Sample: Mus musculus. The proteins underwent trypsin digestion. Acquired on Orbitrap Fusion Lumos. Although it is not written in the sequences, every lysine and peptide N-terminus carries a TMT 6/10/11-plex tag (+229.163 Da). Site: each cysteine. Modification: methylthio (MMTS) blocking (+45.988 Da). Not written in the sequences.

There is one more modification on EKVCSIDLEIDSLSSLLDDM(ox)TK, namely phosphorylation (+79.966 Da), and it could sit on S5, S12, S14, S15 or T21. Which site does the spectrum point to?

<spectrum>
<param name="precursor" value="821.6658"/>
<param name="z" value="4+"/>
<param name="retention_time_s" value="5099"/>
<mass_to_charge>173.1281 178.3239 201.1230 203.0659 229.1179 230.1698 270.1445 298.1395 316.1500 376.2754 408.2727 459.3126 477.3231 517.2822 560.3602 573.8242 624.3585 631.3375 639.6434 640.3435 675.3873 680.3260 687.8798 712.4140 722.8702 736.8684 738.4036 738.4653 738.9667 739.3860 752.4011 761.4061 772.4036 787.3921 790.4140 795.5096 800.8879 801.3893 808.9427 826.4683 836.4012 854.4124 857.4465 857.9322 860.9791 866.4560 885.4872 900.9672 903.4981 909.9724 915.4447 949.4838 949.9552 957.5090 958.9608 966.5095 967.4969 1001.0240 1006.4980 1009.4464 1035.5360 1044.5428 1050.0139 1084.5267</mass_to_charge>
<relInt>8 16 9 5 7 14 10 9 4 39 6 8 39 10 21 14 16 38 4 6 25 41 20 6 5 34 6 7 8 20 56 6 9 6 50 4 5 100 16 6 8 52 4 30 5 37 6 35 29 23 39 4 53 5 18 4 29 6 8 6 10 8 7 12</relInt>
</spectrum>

The modification lies on S5, hence EKVCS(ph)IDLEIDSLSSLLDDM(ox)TK. b7++ at 680.3260, b9++ at 801.3893 and b11++ at 915.4447: consistent with S5, not with S12. Judged by b7++ at 680.3260, b9++ at 801.3893 and b11++ at 915.4447, the fit is to S5 and not to S14. Compatible with b7++ at 680.3260, b9++ at 801.3893 and b11++ at 915.4447: S5. Not compatible: S15.

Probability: 0.98
Ion assignments: {"173.13": "int SL-CO", "201.12": "int SL", "203.07": "int DS", "229.12": "int ID", "230.17": "cleaved tag", "298.14": "int IDS-H2O", "316.15": "int IDS", "376.28": "y1", "408.27": "b3++", "459.31": "y2-H2O", "477.32": "y2", "517.28": "b5-H3PO4++", "560.36": "y3-CH4SO", "573.82": "b6-H3PO4++", "624.36": "y3", "631.34": "b7-H3PO4++", "675.39": "y4-CH4SO", "680.33": "b7++", "687.88": "b8-H3PO4++", "736.87": "b8++", "739.39": "y4", "752.40": "b9-H3PO4++", "790.41": "y5-CH4SO", "801.39": "b9++", "808.94": "b10-H3PO4++", "836.40": "y5-H2O", "854.41": "y5", "857.93": "b10++", "866.46": "b11-H3PO4++", "903.50": "y6-CH4SO", "909.97": "b12-H3PO4++", "915.44": "b11++", "949.48": "y6-H2O", "949.96": "b12-H2O++", "958.96": "b12++", "966.51": "b13-H3PO4++", "967.50": "y6", "1006.50": "b13-H2O++", "1050.01": "b14-H2O++"}